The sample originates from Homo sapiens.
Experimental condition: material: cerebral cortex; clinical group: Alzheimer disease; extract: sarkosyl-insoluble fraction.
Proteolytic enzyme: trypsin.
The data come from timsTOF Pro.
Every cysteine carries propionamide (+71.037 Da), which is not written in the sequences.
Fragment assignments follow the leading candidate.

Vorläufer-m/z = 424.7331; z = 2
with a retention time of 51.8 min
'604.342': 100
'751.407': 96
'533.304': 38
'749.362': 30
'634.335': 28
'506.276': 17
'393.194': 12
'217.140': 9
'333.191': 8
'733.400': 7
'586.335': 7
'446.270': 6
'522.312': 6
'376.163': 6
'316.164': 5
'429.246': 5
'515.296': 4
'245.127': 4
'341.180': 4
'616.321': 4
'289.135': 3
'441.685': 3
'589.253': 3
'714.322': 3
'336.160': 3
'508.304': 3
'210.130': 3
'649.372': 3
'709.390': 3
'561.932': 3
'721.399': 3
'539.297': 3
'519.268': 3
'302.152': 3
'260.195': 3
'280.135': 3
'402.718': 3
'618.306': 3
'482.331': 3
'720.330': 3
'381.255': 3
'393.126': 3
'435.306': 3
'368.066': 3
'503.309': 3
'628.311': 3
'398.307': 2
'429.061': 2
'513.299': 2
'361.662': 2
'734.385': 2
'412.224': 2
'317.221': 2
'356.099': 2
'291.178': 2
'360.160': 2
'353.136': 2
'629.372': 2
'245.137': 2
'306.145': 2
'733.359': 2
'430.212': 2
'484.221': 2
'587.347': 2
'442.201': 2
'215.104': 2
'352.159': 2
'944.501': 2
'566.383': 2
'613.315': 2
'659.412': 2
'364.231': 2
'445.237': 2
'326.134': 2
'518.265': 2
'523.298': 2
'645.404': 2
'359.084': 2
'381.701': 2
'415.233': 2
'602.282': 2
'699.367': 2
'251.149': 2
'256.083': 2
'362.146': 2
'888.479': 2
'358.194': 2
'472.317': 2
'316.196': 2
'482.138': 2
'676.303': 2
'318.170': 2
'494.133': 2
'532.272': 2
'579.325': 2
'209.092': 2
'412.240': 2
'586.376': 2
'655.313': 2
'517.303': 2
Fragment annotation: 333.191 -> y3 +ASR, 446.270 -> y4 +L, 533.304 -> y5 +S, 604.342 -> y6 +A, 751.407 -> y7 +F, 245.127 -> b2 +PF, 316.164 -> b3 +A, 429.246 -> y4-NH3, 515.296 -> y5-H2O, 586.335 -> y6-H2O, 733.400 -> y7-H2O, 734.385 -> y7-NH3, 306.145 -> internal FAS
Best hit: PFASLASR (near certain, 99%)
Modifications: none | Chemical formula: C38H61N11O11 | Theoretical neutral mass: 847.4552 Da | Mass error: -4.2 ppm | Matched intensity: 49% | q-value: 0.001 | Observed mass: 847.452 Da